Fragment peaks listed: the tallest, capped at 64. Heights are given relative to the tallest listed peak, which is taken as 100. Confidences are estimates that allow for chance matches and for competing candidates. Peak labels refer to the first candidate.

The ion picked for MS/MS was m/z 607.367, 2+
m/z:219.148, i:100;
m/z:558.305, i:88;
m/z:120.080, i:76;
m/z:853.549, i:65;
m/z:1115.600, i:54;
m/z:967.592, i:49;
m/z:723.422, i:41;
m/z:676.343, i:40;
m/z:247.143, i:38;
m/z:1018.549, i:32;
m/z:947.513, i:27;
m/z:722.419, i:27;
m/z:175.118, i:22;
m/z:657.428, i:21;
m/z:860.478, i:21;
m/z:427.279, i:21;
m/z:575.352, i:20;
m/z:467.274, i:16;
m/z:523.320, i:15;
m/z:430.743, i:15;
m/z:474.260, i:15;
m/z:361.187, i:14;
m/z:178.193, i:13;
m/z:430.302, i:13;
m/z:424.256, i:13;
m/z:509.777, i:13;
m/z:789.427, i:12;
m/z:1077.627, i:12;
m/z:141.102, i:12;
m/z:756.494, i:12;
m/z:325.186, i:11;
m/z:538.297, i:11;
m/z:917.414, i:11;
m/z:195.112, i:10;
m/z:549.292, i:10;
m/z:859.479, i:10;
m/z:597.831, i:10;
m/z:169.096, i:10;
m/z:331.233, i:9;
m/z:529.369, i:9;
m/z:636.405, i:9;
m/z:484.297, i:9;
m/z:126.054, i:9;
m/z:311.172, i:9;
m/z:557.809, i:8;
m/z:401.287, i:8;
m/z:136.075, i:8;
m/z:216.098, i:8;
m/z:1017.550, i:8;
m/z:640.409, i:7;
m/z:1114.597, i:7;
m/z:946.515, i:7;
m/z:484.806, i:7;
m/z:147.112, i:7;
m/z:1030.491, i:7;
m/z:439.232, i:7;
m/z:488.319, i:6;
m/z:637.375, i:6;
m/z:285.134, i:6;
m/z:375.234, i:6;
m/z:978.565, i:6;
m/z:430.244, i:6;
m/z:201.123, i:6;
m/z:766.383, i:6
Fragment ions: 219.148 (a2+) | 120.080 (F immonium) | 853.549 (y8+) | 967.592 (y9+) | 247.143 (b2+) | 657.428 (y6+) | 427.279 (y8++) | 523.320 (internal PVQVV) | 361.187 (b3+) | 430.302 (y4+) | 424.256 (internal PVQV) | 756.494 (y7+) | 325.186 (internal PVQ) | 331.233 (y3+) | 529.369 (y5+) | 636.405 (internal PVQVVL) | 484.297 (y9++) | 311.172 (internal VNP) | 147.112 (y1+) | 439.232 (internal NPVQ) | 978.565 (b9-H2O+) | 201.123 (y2-NH3+)
Shortlist:
1. FVNPVQVVLAK	99%
Modifications: none; Elemental formula: C58H96N14O14; Calculated monoisotopic mass: 1212.7230 Da; Bond coverage: 8 of 10; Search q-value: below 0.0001; Protein match: Intermembrane lipid transfer protein VPS13D (VPS13D, Q5THJ4); Species: Homo sapiens; Measured neutral mass: 1212.719 Da; Order not shown by the fragments: F1-V2, L9-A10

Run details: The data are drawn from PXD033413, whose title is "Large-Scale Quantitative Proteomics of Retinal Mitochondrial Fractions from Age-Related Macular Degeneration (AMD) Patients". Sample origin: Homo sapiens. Sample conditions: material: retinal pigment epithelium, organelle-enriched fraction; clinical group: early AMD (Minnesota Grading System stage 2). Proteins were proteolysed with trypsin. The mass spectrometer was Orbitrap Fusion Lumos.